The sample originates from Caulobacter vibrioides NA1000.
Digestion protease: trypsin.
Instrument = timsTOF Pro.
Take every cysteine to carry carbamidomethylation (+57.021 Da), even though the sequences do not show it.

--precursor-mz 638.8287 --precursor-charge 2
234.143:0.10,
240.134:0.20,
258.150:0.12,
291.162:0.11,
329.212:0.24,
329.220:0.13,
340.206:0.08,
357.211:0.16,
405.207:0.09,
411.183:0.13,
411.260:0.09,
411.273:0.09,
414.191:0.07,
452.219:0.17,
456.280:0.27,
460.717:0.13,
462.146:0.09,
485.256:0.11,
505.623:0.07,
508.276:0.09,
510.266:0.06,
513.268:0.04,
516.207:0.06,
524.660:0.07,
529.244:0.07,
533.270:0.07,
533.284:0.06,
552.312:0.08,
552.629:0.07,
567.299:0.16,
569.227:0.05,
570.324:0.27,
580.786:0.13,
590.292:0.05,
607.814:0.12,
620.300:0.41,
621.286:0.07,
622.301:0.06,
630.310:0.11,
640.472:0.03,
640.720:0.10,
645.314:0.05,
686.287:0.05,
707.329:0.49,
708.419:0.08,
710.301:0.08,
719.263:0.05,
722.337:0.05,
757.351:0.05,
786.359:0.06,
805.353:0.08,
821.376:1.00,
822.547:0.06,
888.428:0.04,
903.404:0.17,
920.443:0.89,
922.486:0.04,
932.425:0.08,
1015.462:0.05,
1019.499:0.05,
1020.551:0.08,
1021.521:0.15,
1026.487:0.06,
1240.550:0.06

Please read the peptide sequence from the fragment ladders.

The precursor, m/z 638.8287 with charge state 2+, has neutral mass 1275.643 Da.

y ions: C-terminus first, starting mass water plus a proton (19.018):
y2 234.143: +215.125 = maybe K + S; order not shown
y3 291.162: +57.019 = G
y? 405.207: +114.045 = tentatively N, or G + G
y? 533.270: +128.063 = Q
y? 620.300: +87.030 = S
y? 707.329: +87.029 = S
y? 821.376: +114.047 = N
y? 920.443: +99.067 = V
y? 1019.499: +99.056 = V
From the final y ion to the whole peptide (MH+): 257.15 = maybe E + K, or R + T; order not shown

With a proton (1.007) as the starting point, the b ladder from the N-terminus reads:
b? 258.150: +257.143 = maybe E + K, or R + T; order not shown
b? 357.211: +99.061 = V
b? 456.280: +99.069 = V
b? 570.324: +114.044 = N

Putting the steps together: [257.143]VVNSSQ[114.045]G[215.125]. This is not a full sequence.

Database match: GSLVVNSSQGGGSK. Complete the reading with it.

257.143: GSL, 257.138 by calculation
114.045: GG, 114.043 by calculation
215.125: SK, 215.127 by calculation
Whole peptide: calculated 1275.642 Da, measured 1275.643.

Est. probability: 0.99
Identified fragments:
234.143: y(2)
291.162: y(3)
405.207: y(5)
533.270: y(6)
620.300: y(7)
707.329: y(8)
821.376: y(9)
411.183: y(9)(2+)
920.443: y(10)
460.717: y(10)(2+)
1019.499: y(11)
510.266: y(11)(2+)
258.150: b(3)
357.211: b(4)
456.280: b(5)
570.324: b(6)
903.404: y(10)-NH3
452.219: y(10)-NH3(2+)
240.134: b(3)-H2O
552.312: b(6)-H2O
1026.487: b(12)-NH3
630.310: prec-NH3(2+)